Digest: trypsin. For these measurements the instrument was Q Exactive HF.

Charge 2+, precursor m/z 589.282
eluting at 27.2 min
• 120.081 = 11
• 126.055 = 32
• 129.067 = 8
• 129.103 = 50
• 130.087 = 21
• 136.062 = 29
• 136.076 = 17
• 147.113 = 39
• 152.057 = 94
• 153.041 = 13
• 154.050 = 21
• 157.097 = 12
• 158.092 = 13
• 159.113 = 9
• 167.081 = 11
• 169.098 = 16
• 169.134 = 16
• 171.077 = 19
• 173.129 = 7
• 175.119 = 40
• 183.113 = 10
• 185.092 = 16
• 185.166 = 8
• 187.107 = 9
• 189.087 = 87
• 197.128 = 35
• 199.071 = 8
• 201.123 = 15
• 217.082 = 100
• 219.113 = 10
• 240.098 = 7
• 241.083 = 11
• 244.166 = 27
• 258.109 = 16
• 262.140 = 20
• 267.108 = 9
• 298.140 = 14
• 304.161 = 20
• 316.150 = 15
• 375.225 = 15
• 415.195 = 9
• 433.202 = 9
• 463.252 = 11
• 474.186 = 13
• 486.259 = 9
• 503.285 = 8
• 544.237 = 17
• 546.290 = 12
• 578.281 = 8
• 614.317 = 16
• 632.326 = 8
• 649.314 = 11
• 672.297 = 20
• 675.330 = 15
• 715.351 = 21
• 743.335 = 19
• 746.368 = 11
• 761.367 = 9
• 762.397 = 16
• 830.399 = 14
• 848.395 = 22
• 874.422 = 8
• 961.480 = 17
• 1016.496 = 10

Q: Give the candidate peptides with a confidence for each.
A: SELSEEQIDK (very strong, 99%)

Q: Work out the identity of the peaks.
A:
m/z 129.103: y1-H2O
m/z 130.087: y1-NH3
m/z 147.113: y1
m/z 189.087: a2
m/z 199.071: b2-H2O
m/z 217.082: b2
m/z 262.140: y2
m/z 375.225: y3
m/z 474.186: internal SEEQ
m/z 486.259: y4-NH3
m/z 503.285: y4
m/z 614.317: y5-H2O
m/z 632.326: y5
m/z 761.367: y6
m/z 848.395: y7
m/z 961.480: y8

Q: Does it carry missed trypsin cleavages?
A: None present.

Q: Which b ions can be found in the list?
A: b2.

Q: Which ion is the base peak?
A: It is b2 at m/z 217.082: the first 2 residues (SE), charge 1+.